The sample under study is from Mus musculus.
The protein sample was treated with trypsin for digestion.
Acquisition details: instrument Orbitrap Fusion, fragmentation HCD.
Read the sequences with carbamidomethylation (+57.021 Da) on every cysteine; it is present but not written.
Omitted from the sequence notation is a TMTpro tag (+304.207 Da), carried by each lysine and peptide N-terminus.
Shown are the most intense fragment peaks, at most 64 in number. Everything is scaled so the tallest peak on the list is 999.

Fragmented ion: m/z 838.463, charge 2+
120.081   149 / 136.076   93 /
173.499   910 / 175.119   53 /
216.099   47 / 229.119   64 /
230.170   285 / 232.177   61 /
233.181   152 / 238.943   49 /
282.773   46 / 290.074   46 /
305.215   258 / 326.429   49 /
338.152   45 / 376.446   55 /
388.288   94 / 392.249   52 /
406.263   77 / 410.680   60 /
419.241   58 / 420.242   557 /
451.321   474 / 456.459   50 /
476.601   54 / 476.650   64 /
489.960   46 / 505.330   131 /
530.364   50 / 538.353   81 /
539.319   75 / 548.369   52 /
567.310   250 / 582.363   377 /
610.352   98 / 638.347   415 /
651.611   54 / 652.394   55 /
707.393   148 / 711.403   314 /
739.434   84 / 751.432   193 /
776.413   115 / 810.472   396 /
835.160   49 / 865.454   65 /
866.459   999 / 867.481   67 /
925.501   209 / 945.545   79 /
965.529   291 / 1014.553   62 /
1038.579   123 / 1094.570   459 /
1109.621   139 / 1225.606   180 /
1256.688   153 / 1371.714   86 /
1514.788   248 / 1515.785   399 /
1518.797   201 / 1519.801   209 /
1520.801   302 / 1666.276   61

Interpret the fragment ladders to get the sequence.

The precursor at m/z 838.463 with charge 2+ has a neutral mass of 1674.911 Da.

Series: y; read from: C-terminus; start: water plus a proton (19.018):
y1 451.321: +432.303 = K(+304.21)
y2 582.363: +131.042 = M
y3 711.403: +129.040 = E
y4 810.472: +99.069 = V
y5 925.501: +115.029 = D
y6 1038.579: +113.078 = L/I
y7 1109.621: +71.042 = A
y8 1256.688: +147.067 = F
From the final y ion to the whole peptide (MH+): 419.23 = D with the terminal +304.21

b series from the N-terminal end, starting value H+ (1.007):
b1 420.242: +419.235 = D with the terminal +304.21
b2 567.310: +147.068 = F
b3 638.347: +71.037 = A
b4 751.432: +113.085 = L/I
b5 866.459: +115.027 = D
b6 965.529: +99.070 = V
b7 1094.570: +129.041 = E
b8 1225.606: +131.036 = M
The last b ion falls 432.30 short of MH+ minus water, which corresponds to K(+304.21)

Match: DFALDVEMK, calculated mass 1674.915 Da. The mass differences alone cannot distinguish L from I.

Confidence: almost certain, 99%
Assignments:
y1+: 451.321
y2+: 582.363
y3+: 711.403
y4+: 810.472
y5+: 925.501
y6+: 1038.579
y7+: 1109.621
y8+: 1256.688
b1+: 420.242
b2+: 567.310
b3+: 638.347
b4+: 751.432
b5+: 866.459
b6+: 965.529
b7+: 1094.570
b8+: 1225.606
a1+: 392.249
a2+: 539.319
a3+: 610.352
internal-LD: 229.119
imm(F): 120.081
whole tag: 305.215